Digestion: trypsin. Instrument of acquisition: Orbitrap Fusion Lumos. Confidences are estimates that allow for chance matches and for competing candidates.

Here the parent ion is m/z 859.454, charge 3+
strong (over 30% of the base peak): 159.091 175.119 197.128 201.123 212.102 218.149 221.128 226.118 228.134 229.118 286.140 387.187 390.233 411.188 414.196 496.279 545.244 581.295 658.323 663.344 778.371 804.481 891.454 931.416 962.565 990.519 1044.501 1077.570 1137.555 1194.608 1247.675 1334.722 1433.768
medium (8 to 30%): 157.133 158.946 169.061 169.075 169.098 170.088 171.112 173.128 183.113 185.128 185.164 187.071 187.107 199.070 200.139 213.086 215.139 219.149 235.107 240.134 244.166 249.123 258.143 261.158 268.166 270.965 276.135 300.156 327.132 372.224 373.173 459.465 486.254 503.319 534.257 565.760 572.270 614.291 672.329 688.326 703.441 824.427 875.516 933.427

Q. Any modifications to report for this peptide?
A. Modifications to report: none.

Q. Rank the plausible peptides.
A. ADVQMISGELVVSGLDSATSLITAAK
Match confidence: 0.99

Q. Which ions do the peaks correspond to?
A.
ion	m/z
y11	1077.570
y8	804.481
b10	1044.501
y4	390.233
b9	931.416
y2-NH3	201.123
b3	286.140
b6	658.323
y13	1247.675
b5	545.244
y10	962.565
y14	1334.722
b4	414.196
y15	1433.768
internal-ISGE	387.187
y2	218.149
y5	503.319
y9	875.516
b2	187.071
internal-SGLD	373.173
y2-H2O	200.139
a3	258.143
y7	703.441
y4-NH3 2+	187.107
internal-GEL	300.156
y4-H2O	372.224
b2-H2O	169.061

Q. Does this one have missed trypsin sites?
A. No, none.

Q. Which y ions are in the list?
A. y2, y4, y5, y7, y8, y9, y10, y11, y13, y14 and y15.